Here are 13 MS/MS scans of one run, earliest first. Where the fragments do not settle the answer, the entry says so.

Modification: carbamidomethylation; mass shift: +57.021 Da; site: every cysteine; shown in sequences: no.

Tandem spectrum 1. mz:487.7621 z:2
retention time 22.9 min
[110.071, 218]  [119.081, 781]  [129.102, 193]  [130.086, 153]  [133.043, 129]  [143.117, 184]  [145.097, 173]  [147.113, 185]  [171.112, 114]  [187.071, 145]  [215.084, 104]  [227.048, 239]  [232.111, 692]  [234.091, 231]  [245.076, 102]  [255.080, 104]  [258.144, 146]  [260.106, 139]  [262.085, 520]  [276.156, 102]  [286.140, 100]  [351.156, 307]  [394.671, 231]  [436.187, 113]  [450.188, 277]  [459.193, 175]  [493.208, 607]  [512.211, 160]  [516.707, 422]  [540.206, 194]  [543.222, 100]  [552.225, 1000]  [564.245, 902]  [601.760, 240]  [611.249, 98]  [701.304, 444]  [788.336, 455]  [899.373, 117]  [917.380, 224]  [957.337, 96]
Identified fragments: no ion series assigned
Best candidate: none found
Part of the spectrum fits: TCVADESHAGCEK, 3+, precursor 488.53. Ions: 147.113 is y1, 262.085 is b2, 276.156 is y2, 436.187 is y3, 493.208 is y4, 564.245 is y5, 701.304 is y6, 788.336 is y7, 917.380 is y8

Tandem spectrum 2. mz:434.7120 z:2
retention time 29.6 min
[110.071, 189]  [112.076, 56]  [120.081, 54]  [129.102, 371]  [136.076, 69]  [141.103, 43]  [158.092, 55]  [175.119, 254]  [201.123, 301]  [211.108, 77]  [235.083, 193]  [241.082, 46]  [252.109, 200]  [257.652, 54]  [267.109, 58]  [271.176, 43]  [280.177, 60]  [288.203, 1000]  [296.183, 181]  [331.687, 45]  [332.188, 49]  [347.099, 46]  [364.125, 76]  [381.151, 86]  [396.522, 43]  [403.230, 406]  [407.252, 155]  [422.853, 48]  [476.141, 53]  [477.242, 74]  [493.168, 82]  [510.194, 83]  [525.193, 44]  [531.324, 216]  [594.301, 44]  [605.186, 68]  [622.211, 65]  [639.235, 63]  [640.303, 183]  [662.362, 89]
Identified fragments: 175.119 is y1, 477.242 is y4, 640.303 is y5, 158.092 is y1-17, 211.108 is b2-18, 201.123 is a2, 136.076 is imm. Y
Best candidate: DIYSNTR, probability 0.70
Likely co-fragmented peptide: NHEEEMKDLR, 3+, precursor 434.20. Ions: 252.109 is b2, 288.203 is y2, 381.151 is b3, 403.230 is y3, 510.194 is b4, 531.324 is y4, 639.235 is b5, 662.362 is y5

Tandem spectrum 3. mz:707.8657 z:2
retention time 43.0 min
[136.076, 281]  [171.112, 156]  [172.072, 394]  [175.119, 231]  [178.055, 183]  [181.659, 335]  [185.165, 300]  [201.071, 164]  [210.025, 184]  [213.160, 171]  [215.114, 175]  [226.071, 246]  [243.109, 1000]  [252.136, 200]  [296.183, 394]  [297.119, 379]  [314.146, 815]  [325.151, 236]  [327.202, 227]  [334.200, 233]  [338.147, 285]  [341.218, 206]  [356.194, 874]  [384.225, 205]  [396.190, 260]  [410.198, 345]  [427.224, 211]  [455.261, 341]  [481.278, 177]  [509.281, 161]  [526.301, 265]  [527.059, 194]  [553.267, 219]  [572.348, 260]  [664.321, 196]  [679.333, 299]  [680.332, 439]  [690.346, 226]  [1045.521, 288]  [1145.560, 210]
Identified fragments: no ion series assigned
Best candidate: unassigned

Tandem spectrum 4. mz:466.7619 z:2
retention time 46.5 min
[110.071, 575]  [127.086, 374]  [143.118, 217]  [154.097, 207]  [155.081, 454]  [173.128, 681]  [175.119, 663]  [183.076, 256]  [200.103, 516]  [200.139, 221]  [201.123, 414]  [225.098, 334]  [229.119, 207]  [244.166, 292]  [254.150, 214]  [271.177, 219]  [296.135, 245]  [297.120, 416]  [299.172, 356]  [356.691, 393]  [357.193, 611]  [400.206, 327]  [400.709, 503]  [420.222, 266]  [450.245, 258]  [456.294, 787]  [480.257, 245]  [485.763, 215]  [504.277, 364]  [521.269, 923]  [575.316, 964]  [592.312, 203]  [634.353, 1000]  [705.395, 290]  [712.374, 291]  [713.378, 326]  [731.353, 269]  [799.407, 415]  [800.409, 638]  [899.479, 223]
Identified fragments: 175.119 is y1, 521.269 is y5, 634.353 is y6, 299.172 is b3, 271.177 is a3
Best candidate: QLGLSGTTR, probability 0.50
Likely co-fragmented peptide: QANLAVSHAESIR, 3+, precursor 465.92. Ions: 200.103 is b2, 504.277 is y4, 575.316 is y5, 712.374 is y6, 799.407 is y7

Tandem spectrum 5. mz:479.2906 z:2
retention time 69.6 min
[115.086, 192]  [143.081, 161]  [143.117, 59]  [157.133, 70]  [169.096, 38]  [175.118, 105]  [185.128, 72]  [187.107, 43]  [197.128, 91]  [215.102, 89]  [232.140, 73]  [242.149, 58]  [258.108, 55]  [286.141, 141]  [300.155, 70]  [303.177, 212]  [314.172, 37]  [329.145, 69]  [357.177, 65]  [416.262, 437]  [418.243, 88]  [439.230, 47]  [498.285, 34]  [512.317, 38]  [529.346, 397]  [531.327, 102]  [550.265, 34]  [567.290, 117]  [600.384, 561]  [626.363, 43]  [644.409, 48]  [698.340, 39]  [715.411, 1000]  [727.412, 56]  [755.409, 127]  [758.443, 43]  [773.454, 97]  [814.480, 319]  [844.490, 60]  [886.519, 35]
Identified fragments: 175.118 is y1, 418.243 is y4, 531.327 is y5, 644.409 is y6, 773.454 is y7, 844.490 is y8, 185.128 is b2, 314.172 is b3, 157.133 is a2
Best candidate: LAELLGVSR, probability 0.90
Molecular formula: C42H76N12O13
Theoretical neutral mass: 956.5655 Da
Precursor error: +1.2 ppm
Bonds covered: 6 of 8

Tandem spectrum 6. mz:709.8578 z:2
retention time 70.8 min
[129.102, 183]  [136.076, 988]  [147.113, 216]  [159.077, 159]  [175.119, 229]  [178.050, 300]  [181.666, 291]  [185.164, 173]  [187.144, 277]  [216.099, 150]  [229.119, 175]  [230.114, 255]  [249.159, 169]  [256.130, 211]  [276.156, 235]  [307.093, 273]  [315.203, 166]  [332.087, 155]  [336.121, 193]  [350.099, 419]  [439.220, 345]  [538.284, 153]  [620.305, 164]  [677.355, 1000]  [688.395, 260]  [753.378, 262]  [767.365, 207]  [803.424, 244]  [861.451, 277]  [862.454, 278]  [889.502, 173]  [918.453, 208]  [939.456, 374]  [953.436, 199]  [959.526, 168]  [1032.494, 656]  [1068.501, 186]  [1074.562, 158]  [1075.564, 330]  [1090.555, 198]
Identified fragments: 175.119 is y1, 688.395 is y6, 803.424 is y7, 918.453 is y8, 1032.494 is y9, 256.130 is b3-18
Best candidate: ATTLNDDEIASLR, probability 0.90
Molecular formula: C58H99N17O24
Theoretical neutral mass: 1417.7049 Da
Precursor error: -2.7 ppm
Bonds covered: 5 of 12

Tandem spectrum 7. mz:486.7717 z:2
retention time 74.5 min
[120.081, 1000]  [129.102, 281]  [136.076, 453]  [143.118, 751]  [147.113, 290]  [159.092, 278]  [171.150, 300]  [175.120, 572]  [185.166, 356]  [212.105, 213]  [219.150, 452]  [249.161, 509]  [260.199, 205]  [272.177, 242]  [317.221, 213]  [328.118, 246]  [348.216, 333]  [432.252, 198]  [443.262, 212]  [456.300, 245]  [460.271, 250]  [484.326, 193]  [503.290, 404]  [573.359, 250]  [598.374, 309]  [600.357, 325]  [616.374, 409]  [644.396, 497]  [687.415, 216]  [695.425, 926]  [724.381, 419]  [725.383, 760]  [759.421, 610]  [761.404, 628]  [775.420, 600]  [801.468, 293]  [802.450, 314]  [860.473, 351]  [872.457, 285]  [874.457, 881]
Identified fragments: no ion series assigned
Best candidate: not identified

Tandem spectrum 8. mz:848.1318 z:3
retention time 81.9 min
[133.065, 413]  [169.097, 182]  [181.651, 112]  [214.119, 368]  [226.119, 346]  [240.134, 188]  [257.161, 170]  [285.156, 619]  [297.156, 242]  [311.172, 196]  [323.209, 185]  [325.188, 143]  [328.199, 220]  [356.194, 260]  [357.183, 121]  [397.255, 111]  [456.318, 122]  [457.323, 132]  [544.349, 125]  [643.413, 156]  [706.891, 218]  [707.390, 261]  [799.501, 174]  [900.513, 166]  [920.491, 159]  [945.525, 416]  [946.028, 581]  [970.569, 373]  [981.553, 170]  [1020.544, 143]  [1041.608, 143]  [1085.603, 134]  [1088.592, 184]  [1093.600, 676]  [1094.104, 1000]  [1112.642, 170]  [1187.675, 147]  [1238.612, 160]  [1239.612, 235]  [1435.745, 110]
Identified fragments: no ion series assigned
Best candidate: not identified
Part of the spectrum fits: AAAAAPQAPPKPADTAAAGNGVVAALAAK, 3+, precursor 847.80. Ions: 214.119 is b3, 285.156 is b4, 356.194 is b5, 544.349 is y6, 643.413 is y7, 799.501 is y9, 970.569 is y11, 1041.608 is y12, 1112.642 is y13

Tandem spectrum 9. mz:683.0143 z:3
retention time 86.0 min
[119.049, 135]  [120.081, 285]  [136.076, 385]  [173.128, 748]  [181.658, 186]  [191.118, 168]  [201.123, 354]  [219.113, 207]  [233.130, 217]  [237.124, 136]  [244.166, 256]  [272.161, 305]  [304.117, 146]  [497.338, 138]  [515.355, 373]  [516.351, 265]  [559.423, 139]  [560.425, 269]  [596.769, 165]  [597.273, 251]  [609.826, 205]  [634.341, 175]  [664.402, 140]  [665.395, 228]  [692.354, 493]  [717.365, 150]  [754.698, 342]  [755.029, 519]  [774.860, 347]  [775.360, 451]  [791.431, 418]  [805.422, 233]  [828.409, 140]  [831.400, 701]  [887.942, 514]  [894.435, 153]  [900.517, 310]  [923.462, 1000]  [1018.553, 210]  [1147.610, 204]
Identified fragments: no ion series assigned
Best candidate: unknown

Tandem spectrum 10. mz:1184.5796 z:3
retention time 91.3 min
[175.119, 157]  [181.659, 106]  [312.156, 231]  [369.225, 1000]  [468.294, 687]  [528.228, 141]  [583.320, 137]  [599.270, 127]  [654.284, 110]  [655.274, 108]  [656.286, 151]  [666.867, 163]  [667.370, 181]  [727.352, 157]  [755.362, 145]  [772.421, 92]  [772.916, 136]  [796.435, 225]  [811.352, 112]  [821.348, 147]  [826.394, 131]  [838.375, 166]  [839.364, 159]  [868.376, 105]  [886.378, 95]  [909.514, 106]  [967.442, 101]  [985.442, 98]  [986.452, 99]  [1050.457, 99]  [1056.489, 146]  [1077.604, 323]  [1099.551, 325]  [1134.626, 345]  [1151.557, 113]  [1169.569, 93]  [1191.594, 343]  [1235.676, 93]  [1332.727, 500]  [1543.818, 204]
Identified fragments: no ion series assigned
Best candidate: unidentified
Part of the spectrum fits: TEPVDSEAGVALPSPQNGEQPNPTGPALNVDVPPR, 3+, precursor 1183.92. Ions: 175.119 is y1, 369.225 is y3, 468.294 is y4, 583.320 is y5, 796.435 is y7, 886.378 is b9, 909.514 is y8, 985.442 is b10, 1056.489 is b11, 1077.604 is y10, 1134.626 is y11, 1169.569 is b12, 1235.676 is y12, 1332.727 is y13, 1543.818 is y15

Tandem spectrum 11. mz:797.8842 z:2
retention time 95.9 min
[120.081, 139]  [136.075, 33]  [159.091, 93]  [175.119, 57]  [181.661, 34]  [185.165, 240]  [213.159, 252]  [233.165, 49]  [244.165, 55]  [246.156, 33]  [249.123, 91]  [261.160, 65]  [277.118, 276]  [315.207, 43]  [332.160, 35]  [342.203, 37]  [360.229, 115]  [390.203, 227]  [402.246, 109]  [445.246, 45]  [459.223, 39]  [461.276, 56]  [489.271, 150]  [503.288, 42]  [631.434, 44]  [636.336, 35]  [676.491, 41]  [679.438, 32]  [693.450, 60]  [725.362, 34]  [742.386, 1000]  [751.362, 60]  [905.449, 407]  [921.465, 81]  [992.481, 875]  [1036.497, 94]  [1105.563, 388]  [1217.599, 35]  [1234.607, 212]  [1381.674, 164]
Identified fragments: no ion series assigned
Best candidate: none found
Part of the spectrum fits: VLFELSYPNEGVAR, 2+, precursor 797.42. Ions: 175.119 is y1, 213.159 is b2, 246.156 is y2, 360.229 is b3, 402.246 is y4, 489.271 is b4, 742.386 is y7, 905.449 is y8, 992.481 is y9, 1105.563 is y10, 1234.607 is y11, 1381.674 is y12

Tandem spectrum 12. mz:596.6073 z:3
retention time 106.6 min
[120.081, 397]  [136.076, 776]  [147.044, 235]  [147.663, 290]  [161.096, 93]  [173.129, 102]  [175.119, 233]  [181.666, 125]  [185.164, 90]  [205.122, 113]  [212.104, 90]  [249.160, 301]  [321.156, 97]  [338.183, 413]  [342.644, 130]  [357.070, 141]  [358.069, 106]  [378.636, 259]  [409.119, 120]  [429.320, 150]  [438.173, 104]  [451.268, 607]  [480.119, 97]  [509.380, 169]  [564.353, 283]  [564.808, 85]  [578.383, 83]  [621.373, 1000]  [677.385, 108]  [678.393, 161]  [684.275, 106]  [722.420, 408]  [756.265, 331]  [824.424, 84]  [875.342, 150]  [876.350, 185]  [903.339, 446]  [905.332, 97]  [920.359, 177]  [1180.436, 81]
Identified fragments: no ion series assigned
Best candidate: no peptide assigned

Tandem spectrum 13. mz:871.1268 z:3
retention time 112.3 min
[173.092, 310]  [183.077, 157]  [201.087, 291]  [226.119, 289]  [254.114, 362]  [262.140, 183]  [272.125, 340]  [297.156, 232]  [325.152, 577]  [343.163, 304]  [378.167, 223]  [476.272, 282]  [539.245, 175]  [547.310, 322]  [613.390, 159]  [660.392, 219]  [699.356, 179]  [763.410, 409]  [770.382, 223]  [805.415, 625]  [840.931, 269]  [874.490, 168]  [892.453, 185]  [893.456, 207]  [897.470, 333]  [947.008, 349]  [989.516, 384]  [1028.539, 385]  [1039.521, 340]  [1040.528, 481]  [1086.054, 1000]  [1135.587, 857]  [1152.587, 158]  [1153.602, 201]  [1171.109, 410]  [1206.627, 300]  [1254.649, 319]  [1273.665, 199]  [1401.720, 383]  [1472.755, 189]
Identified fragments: no ion series assigned
Best candidate: unidentified
Part of the spectrum fits: EAAAVDYVLAHAGAGNIDDVLATIDK, 3+, precursor 871.45. Ions: 201.087 is b2, 262.140 is y2, 272.125 is b3, 343.163 is b4, 476.272 is y4, 547.310 is y5, 660.392 is y6, 874.490 is y8, 989.516 is y9, 1273.665 is y12, 1401.720 is y14, 1472.755 is y15

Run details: In terms of species, the sample is from Mycobacterium tuberculosis H37Rv. Protease for the digest: trypsin. Acquisition was done on Orbitrap Eclipse.